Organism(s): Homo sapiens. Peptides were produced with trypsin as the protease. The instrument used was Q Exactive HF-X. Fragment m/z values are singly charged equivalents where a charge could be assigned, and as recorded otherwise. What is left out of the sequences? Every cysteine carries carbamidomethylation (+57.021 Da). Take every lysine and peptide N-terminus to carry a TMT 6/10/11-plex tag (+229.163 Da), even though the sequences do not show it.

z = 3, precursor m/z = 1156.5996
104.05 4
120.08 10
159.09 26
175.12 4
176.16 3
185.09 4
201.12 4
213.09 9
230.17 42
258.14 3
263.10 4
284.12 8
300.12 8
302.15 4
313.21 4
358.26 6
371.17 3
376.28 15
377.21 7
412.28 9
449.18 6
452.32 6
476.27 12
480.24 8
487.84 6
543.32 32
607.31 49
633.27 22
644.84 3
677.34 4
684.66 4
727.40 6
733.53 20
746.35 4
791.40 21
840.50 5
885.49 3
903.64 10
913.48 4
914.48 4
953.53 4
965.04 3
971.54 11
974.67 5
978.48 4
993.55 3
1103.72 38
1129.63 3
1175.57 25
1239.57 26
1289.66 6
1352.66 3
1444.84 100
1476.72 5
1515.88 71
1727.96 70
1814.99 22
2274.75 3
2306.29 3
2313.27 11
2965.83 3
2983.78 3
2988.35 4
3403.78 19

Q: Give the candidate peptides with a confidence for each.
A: M[Oxidation]VMPSWFDLMGLSPDAPEDEAGIKK
P(correct): 99%
Close rivals: none in contention

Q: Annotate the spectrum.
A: imm M 104.05, imm F 120.08, imm W 159.09, int(PS) 185.09, int(LS) 201.12, int(PD) 213.09, intact tag 230.17, int(GLS) 258.14, int(FD) 263.10, int(PDA) 284.12, int(SPD) 300.12, int(LMG) 302.15, y1-H2O 358.26, int(PSW) 371.17, y1 376.28, b1 377.21, b2-CH4SO 412.28, int(WFD) 449.18, y4(2+) 452.32, b2 476.27, y5(2+) 487.84, b3-CH4SO 543.32, b3 607.31, int(PSWFD) 633.27, b5-CH4SO 727.40, y2 733.53, int(PSWFDL) 746.35, b5 791.40, y4 903.64, b6-CH4SO 913.48, b6-CH4SO 13C 914.48, y5 974.67, y6 1103.72, b8-CH4SO 1175.57, b8 1239.57, b9 1352.66, y9 1444.84, b11-CH4SO 1476.72, y10 1515.88, y12 1727.96, y13 1814.99

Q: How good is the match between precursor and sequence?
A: With a calculated m/z of 1156.6004, the error comes to -0.7 ppm.